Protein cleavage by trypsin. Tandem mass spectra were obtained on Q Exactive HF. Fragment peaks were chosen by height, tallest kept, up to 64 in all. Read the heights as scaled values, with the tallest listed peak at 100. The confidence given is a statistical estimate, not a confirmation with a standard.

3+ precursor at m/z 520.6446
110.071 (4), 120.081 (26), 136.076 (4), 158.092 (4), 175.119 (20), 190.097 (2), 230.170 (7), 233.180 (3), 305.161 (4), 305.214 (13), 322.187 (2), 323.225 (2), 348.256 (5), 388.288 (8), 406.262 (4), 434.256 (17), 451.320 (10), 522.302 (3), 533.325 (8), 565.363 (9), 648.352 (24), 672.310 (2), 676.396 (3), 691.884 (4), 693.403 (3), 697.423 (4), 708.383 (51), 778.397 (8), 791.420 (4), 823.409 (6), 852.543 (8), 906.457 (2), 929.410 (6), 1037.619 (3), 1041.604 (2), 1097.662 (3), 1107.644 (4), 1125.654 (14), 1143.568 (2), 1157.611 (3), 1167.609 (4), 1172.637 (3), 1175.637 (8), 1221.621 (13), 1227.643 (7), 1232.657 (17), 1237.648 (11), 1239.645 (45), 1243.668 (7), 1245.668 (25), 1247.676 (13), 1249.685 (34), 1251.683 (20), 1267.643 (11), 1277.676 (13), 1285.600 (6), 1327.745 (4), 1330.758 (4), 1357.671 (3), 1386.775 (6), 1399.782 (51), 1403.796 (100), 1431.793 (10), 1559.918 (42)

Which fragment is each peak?
120.081 → imm. F
158.092 → y1-NH3
175.119 → y1
305.161 → y2-NH3
305.214 → tag ion
322.187 → y2
522.302 → y4
693.403 → b6++
708.383 → y5
823.409 → y6
852.543 → b2
1097.662 → a4
1107.644 → b4-H2O
1125.654 → b4
1559.918 → precursor

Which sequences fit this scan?
[TMTpro]-K[TMTpro]DWSLFR [99%]